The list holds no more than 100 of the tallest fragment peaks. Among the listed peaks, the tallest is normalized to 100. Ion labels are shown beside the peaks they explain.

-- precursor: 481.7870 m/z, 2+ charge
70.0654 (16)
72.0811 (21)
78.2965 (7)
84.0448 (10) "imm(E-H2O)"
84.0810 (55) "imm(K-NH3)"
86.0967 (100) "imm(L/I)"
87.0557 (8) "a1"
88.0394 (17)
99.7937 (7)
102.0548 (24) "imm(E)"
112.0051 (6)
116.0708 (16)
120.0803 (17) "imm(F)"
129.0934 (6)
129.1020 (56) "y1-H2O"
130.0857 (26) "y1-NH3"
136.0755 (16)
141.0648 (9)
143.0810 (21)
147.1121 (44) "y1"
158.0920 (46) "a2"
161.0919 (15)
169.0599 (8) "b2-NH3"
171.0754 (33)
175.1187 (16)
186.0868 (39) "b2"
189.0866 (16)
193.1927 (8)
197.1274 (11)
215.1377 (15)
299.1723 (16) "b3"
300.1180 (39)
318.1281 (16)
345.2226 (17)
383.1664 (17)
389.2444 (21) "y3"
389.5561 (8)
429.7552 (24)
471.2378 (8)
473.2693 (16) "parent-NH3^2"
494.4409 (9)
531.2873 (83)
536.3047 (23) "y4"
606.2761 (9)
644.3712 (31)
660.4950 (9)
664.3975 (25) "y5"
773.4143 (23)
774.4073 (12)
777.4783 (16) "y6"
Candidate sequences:
#1 NAIKFLEK (confidence 99%)
PTMs: none | Molecular formula: C45H75N11O12 | Theoretical neutral mass: 961.5597 Da | Error: -0.2 ppm | Matched intensity: 49% | Backbone bonds with an ion: 5 of 7 | Protein's organism: Bacillus atrophaeus | Measured neutral mass: 961.559 Da | Residues whose order the peaks leave open: N1-A2, L6-E7

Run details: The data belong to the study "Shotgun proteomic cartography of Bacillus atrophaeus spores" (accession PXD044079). In terms of species, the sample is from Bacillus atrophaeus ATCC 9372. Experimental condition: strain: ATCC 9372; material: spores; extract: SDS-PAGE single band, trypsin digest. For digestion, trypsin was used. Acquisition instrument: Q Exactive HF.